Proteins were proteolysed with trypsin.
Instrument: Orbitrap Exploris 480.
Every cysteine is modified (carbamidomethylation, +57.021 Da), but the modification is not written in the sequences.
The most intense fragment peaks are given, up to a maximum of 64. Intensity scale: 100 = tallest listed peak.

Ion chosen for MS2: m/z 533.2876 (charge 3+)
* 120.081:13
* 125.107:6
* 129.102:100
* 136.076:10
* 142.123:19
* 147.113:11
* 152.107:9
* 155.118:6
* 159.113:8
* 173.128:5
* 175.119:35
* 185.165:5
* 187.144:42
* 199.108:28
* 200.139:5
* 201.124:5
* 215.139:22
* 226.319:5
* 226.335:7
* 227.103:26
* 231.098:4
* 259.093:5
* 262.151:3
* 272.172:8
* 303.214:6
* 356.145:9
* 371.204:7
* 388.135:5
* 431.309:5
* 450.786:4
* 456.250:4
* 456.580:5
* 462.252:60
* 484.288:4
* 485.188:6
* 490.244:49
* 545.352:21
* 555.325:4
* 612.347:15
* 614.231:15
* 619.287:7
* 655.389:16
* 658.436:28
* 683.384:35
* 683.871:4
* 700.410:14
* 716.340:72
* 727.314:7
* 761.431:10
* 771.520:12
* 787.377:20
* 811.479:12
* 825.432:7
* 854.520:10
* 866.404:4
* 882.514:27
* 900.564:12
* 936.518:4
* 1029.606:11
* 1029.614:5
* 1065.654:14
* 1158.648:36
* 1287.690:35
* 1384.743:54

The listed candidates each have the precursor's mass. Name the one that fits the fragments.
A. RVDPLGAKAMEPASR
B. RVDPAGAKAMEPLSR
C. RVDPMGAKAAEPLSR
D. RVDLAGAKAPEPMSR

D.

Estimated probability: 99%
Interpreted peaks:
y6: 716.340
y4: 490.244
b7: 683.384
y1: 175.119
b9: 882.514
y7: 787.377
a7: 655.389
b6: 612.347
b2-NH3++: 120.081
b8: 811.479
a9: 854.520
y5: 619.287
b3: 371.204
b5: 555.325
b4: 484.288
y2: 262.151
Another precursor seems to contribute: LTPEEEEILNKKR, charge 3, m/z 533.63; its peaks: b2 215.139, y2 303.214, y3 431.309, y4 545.352, y5 658.436, y6 771.520, y7 900.564, y8 1029.606, y9 1158.648, y10 1287.690, y11 1384.743